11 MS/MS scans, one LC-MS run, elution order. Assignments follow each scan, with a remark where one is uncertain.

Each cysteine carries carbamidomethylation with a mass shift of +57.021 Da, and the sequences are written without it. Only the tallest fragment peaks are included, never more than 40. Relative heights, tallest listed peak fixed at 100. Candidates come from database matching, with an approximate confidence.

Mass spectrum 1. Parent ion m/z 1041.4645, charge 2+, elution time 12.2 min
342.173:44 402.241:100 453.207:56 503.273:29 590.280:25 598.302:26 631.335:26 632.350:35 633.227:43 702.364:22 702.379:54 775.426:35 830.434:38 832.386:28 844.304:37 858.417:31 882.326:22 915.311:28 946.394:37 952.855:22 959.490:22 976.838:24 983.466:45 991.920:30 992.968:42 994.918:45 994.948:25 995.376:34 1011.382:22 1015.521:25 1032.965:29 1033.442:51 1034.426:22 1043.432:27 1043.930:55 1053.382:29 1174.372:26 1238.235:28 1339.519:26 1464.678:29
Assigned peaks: 402.241 = y4, 503.273 = y5, 631.335 = y6, 702.379 = y7, 830.434 = y8, 1015.521 = y10, 882.326 = b9, 453.207 = b5-17, 1032.965 = parent-17(2+)
Match: AAQQAAS[+79.9663]SSGQGQQAQTPTGK, 35% or AAQQAASS[+79.9663]SGQGQQAQTPTGK, 30% or AAQQAASSS[+79.9663]GQGQQAQTPTGK, 20%
The peaks do not settle the modification site.
Species: Homo sapiens

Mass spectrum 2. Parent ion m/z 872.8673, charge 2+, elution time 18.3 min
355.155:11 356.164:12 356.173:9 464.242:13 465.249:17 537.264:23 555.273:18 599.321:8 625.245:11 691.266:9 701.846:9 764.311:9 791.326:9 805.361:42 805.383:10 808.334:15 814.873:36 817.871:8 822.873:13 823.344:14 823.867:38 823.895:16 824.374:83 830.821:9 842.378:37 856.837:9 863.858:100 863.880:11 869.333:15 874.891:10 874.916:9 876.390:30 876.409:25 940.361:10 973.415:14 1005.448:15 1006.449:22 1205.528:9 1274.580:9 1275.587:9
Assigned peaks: 464.242 = y4, 805.361 = y7, 876.409 = y8, 1005.448 = y9, 808.334 = y14(2+), 869.333 = b7, 940.361 = b8, 1274.580 = y12-98, 701.846 = y13-98(2+), 355.155 = b3-18, 555.273 = b5-18, 842.378 = b8-98, 823.867 = parent-98(2+), 863.858 = parent-18(2+), 1275.587 = y12-98 isotope
Match: EDKSLS[+79.9663]EAPEDTSTR, 60% or EDKS[+79.9663]LSEAPEDTSTR, 40%
The peaks do not settle the modification site.
Species: Homo sapiens

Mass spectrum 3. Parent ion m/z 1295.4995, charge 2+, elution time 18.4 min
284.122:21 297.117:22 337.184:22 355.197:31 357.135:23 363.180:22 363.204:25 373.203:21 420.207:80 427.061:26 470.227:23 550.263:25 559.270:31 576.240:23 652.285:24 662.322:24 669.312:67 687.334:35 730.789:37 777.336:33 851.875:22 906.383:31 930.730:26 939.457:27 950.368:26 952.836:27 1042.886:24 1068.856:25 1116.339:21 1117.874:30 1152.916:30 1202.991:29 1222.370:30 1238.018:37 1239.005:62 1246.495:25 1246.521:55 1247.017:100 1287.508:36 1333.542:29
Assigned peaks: 420.207 = y4, 662.322 = y6, 777.336 = y7, 906.383 = y8, 1152.916 = y21(2+), 373.203 = b4, 559.270 = b6, 687.334 = b8, 1246.495 = y11-17, 730.789 = y13-98(2+), 355.197 = b4-18, 669.312 = b8-18, 1246.521 = parent-98(2+), 1247.017 = parent-98(2+) isotope
Match: ALTSADGASEEQS[+79.9663]QNDEDNQGSEK, 80% or ALTSADGAS[+79.9663]EEQSQNDEDNQGSEK, 10%
The peaks do not settle the modification site.
Species: Homo sapiens

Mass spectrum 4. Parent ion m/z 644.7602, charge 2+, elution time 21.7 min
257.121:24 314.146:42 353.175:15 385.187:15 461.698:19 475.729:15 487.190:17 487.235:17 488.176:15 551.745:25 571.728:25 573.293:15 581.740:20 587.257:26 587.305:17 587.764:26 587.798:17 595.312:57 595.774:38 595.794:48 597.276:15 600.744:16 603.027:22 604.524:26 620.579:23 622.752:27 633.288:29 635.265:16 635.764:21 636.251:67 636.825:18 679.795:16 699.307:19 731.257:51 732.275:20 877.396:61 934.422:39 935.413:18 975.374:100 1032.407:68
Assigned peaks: 731.257 = y6, 975.374 = y8, 1032.407 = y9, 257.121 = b3, 314.146 = b4, 633.288 = y6-98, 877.396 = y8-98, 934.422 = y9-98, 571.728 = y10-18(2+), 600.744 = y11-17(2+), 595.774 = parent-98(2+), 635.764 = parent-18(2+), 636.251 = parent-17(2+)
Match: AGQGPFSNS[+79.9663]SEK, 40% or AGQGPFSNSS[+79.9663]EK, 40% or AGQGPFS[+79.9663]NSSEK, 10%
The peaks do not settle the modification site.
Species: Homo sapiens

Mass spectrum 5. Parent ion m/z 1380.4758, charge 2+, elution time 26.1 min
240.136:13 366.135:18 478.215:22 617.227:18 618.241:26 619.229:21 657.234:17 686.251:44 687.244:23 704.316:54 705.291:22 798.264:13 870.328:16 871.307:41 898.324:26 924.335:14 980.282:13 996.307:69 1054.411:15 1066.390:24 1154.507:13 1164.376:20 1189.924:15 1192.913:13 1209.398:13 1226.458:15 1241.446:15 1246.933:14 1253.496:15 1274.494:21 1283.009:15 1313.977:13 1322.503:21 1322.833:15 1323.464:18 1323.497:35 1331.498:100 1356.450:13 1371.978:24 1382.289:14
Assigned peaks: 478.215 = y4, 704.316 = y6, 871.307 = y7, 617.227 = b6, 996.307 = b9, 686.251 = b7-98, 898.324 = b9-98, 1331.498 = parent-98(2+), 1371.978 = parent-17(2+)
Match: GLNGCDS[+79.9663]PDPDADDSVGHS[+79.9663]PESEDK, 70% or GLNGCDSPDPDADDS[+79.9663]VGHS[+79.9663]PESEDK, 15% or anything else, 15%
The peaks do not settle the modification site.
Species: Homo sapiens

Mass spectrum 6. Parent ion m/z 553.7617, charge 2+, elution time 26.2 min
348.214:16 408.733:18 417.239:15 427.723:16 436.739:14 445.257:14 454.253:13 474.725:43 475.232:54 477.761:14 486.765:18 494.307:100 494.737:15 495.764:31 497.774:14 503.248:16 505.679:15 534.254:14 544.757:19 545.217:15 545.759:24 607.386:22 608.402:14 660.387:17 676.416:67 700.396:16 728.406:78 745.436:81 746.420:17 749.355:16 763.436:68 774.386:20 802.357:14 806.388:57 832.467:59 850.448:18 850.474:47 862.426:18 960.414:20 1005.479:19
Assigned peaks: 494.307 = y4, 607.386 = y5, 774.386 = y6, 474.725 = y8(2+), 1005.479 = y9, 503.248 = y9(2+), 960.414 = b9, 676.416 = y6-98, 763.436 = y7-98, 850.474 = y8-98, 454.253 = y9-98(2+), 494.737 = y9-17(2+), 749.355 = b8-98, 862.426 = b9-98, 544.757 = parent-18(2+)
Match: TGSSS[+79.9663]LPHLK, 98%
Molecular formula: C44H76N13O18P; Bonds covered: 6 of 9; Species: Homo sapiens; Residues whose order the peaks leave open: P7-L9

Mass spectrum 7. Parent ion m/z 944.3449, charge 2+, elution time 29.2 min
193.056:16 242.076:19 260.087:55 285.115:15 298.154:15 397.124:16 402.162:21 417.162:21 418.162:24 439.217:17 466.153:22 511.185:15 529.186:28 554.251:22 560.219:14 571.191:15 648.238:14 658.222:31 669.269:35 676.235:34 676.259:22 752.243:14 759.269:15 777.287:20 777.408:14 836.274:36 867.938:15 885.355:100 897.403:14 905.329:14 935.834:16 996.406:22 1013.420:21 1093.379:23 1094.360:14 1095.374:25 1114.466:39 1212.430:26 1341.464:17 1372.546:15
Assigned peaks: 439.217 = y3, 554.251 = y4, 669.269 = y5, 836.274 = y6, 1212.430 = y9, 1341.464 = y10, 260.087 = b3, 418.162 = b5, 676.235 = b7, 777.287 = b8, 885.355 = y7-98, 1013.420 = y8-98, 1093.379 = y8-18, 1094.360 = y8-17, 1114.466 = y9-98, 1372.546 = y11-98, 242.076 = b3-18, 529.186 = b6-18, 658.222 = b7-18, 759.269 = b8-18, 935.834 = parent-17(2+), 417.162 = int(ASEE)
Match: DGSASEETQFS[+79.9663]DDEYK, 99%
Molecular formula: C74H107N18O38P; Bonds covered: 9 of 15; Species: Homo sapiens; Residues whose order the peaks leave open: D1-S3, A4-S5, Q9-F10, E14-K16

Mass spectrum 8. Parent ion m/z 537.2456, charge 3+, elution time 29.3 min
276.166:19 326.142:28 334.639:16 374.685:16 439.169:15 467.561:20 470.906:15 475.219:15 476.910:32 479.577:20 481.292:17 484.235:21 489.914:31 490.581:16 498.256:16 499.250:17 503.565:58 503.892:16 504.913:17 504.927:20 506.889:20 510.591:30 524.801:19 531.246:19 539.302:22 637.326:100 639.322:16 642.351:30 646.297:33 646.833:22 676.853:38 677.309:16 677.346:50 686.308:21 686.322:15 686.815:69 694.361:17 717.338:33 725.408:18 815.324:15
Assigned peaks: 686.322 = y11(2+), 503.565 = y12(3+), 539.302 = y4-17, 725.408 = y6-17, 637.326 = y11-98(2+), 677.309 = y11-18(2+), 439.169 = b4-98, 531.246 = parent-18(3+)
Match: THS[+79.9663]MMSLSVRPQR, 35% or THSMMS[+79.9663]LSVRPQR, 20% or anything else, 45%
The peaks do not settle the modification site.

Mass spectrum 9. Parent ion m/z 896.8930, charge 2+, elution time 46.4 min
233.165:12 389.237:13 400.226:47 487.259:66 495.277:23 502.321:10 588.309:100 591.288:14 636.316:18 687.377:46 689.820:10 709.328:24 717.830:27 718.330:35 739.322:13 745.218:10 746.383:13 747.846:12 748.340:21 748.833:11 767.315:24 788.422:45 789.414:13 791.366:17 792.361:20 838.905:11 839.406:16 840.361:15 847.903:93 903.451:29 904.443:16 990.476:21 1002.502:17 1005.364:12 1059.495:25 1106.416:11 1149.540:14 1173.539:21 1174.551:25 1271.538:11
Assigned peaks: 400.226 = y3, 487.259 = y4, 588.309 = y5, 687.377 = y6, 788.422 = y7, 903.451 = y8, 990.476 = y9, 1271.538 = y11, 840.361 = y15(2+), 636.316 = b6, 1005.364 = b9, 1106.416 = b10, 1059.495 = y10-98, 1173.539 = y11-98, 717.830 = y14-98(2+), 791.366 = y15-98(2+), 792.361 = b8-98, 233.165 = a2, 847.903 = parent-98(2+), 718.330 = y14-98(2+) isotope, 1174.551 = y11-98 isotope
Match: LFGGFNS[+79.9663]SDTVTSPQR, 95%
Molecular formula: C74H114N21O29P; Bonds covered: 10 of 15; Species: Homo sapiens; Residues whose order the peaks leave open: F2-F5, P14-R16

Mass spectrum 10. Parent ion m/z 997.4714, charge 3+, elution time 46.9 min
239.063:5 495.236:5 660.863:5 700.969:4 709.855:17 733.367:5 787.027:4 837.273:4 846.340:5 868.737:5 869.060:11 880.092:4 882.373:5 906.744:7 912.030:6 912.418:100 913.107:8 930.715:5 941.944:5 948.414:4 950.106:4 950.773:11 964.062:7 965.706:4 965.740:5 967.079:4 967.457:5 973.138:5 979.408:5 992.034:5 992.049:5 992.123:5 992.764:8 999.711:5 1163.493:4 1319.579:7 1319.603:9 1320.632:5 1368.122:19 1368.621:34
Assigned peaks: 709.855 = y14(2+), 660.863 = y14-98(2+)
Match: ATAPEAPS[+79.9663]PPSADVNSPPPLPPPTS[+79.9663]PGGPK, 30% or ATAPEAPSPPSADVNS[+79.9663]PPPLPPPTS[+79.9663]PGGPK, 15% or anything else, 55%
The peaks do not settle the modification site.

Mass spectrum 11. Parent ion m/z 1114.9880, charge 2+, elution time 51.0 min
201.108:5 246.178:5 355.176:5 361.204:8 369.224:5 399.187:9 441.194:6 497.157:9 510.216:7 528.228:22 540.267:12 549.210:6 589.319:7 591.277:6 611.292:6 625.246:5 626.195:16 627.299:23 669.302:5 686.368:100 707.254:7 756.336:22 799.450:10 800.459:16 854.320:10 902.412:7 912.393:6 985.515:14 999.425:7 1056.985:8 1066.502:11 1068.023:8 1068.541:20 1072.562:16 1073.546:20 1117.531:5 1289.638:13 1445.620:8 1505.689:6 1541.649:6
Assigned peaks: 246.178 = y2, 361.204 = y3, 589.319 = y5, 686.368 = y6, 799.450 = y7, 985.515 = y9, 1072.562 = y10, 497.157 = b4, 626.195 = b5, 854.320 = b7, 399.187 = b4-98, 528.228 = b5-98, 627.299 = b6-98, 707.254 = b6-18, 756.336 = b7-98, 1445.620 = b14-98, 441.194 = int(PEVD)
Match: S[+79.9663]LSEEVESSESGELPEVDVK, 65% or SLS[+79.9663]EEVESSESGELPEVDVK, 30%
The peaks do not settle the modification site.
Species: Homo sapiens

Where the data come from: The sample comes from Homo sapiens. For digestion, trypsin was used. The mass spectrometer was autoflex.